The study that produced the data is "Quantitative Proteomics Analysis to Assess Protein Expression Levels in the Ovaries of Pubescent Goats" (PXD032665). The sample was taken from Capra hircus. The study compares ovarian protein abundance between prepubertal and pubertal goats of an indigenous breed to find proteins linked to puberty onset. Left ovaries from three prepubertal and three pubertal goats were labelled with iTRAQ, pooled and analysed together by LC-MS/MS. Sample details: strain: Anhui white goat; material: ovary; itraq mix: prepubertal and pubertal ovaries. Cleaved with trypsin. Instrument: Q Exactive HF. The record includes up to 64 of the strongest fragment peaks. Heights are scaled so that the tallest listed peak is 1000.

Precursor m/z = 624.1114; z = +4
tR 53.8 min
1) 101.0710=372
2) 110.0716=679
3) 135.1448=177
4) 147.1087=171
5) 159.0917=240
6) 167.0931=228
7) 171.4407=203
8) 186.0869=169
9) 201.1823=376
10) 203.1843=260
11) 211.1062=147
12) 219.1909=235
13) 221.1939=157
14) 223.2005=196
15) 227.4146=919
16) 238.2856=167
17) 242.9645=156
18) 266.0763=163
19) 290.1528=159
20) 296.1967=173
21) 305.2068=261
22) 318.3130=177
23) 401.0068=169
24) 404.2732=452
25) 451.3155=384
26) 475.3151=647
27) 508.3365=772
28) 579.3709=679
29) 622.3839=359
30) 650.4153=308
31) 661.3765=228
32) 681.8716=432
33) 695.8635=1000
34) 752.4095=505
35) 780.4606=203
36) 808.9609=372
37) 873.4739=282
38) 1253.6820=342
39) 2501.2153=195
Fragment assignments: [(451.3155, "y1 +K(+304.21)"), (508.3365, "y2 +G"), (579.3709, "y3 +A"), (650.4153, "y4 +A"), (404.2732, "b1 +(+304.21)-V"), (475.3151, "b2 +A"), (622.3839, "b3 +F"), (780.4606, "b5 +TG"), (1253.6820, "b10"), (695.8635, "b11^2 +H"), (752.4095, "b12^2 +L"), (808.9609, "b13^2 +I"), (101.0710, "imm(Q)"), (110.0716, "imm(H)")]
Matches:
* (+304.21)-VAFTGSTEVGHLIQVAAGK(+304.21) | very high, 99%
Mods: an iTRAQ 8-plex tag on the N-terminus and an iTRAQ 8-plex tag on K19
Calculated mass: 2492.4212 Da
Precursor mass error: -1.9 ppm
Explained intensity: 54%
Bonds covered: 12 of 18
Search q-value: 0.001
Protein's organism: Capra hircus
Neutral mass: 2492.416 Da
Order not shown by the fragments: T4-G5, S6-G10, Q14-V15